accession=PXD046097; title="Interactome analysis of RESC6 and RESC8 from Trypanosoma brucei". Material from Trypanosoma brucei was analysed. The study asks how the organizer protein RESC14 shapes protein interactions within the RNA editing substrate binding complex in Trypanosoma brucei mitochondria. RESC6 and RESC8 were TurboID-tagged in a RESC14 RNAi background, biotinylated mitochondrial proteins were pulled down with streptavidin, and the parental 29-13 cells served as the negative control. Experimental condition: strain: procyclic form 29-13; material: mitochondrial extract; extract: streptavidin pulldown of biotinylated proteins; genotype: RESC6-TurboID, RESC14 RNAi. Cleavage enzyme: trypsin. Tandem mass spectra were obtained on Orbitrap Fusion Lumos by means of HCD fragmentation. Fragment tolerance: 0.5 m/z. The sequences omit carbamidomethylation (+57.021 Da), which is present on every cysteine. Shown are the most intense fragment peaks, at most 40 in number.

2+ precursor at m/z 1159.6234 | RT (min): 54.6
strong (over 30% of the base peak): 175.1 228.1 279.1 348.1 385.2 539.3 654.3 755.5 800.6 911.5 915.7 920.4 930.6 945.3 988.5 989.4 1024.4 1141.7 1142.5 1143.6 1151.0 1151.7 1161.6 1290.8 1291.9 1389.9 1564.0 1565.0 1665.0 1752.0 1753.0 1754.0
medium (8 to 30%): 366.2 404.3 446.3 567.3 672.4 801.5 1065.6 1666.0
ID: GTLASHSTSSVFLDDKLLASIR (0.99)
Mods: none
Calculated mass: 2317.2278 Da
Error: +1.9 ppm
Explained intensity: 59%
Cleavages seen: 13 of 21
Source protein: Uncharacterized protein (Tb03.25B21.124, Q57XJ6)
Residues: 301-322
Organism: Trypanosoma brucei
Residues the ladder does not order: G1-L3, F12-D14, A19-I21
Explained peaks: 175.1: y1 | 446.3: y4 | 539.3: a6 | 567.3: b6 | 654.3: b7 | 672.4: y6 | 755.5: b8 | 800.6: y7 | 911.5: b10-H2O | 915.7: y8 | 945.3: y17^2 | 988.5: y18^2 | 1024.4: y19^2 | 1151.0: parent-H2O^2 | 1290.8: y11 | 1291.9: y11 isotope | 1389.9: y12 | 1564.0: y14 | 1565.0: y14 isotope | 1665.0: y15 | 1666.0: y15 isotope | 1752.0: y16 | 1753.0: y16 isotope